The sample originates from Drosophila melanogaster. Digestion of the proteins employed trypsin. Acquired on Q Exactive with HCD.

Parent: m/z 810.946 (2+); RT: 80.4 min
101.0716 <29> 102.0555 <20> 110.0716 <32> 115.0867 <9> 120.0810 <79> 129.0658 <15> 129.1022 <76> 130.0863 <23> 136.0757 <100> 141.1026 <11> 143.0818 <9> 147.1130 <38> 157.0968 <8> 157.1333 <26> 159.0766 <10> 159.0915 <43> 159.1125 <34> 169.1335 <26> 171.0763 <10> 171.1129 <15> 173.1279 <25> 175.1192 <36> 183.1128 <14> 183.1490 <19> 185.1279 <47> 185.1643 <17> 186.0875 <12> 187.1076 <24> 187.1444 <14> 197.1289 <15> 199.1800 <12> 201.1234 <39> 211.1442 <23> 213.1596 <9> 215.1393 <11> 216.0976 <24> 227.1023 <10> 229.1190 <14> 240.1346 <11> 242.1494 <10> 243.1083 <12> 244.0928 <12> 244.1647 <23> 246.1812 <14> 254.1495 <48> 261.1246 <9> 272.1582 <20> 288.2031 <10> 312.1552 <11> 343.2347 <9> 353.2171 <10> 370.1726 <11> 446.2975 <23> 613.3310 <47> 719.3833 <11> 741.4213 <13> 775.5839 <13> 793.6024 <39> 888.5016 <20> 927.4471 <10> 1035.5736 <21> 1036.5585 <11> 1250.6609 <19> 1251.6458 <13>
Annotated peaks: 147.1130 y1 +K, 246.1812 y2 +V, 446.2975 y4 +SL, 888.5016 y8, 1035.5736 y9 +F, 1250.6609 y11 +NT, 185.1279 b2 +LA, 272.1582 b3 +S, 129.1022 y1-H2O, 130.0863 y1-NH3, 254.1495 b3-H2O, 353.2171 b4-H2O, 157.1333 a2, 244.1647 a3, 120.0810 immonium F
Possible sequences: {"LASVNTFDDVISLVK": "99%"}
PTMs: none
Theoretical neutral mass: 1619.8770 Da
Explained intensity: 34%
Cleavages seen: 8 of 14
Order taken from the database: L1-A2, N5-T6, D8-I11, S12-L13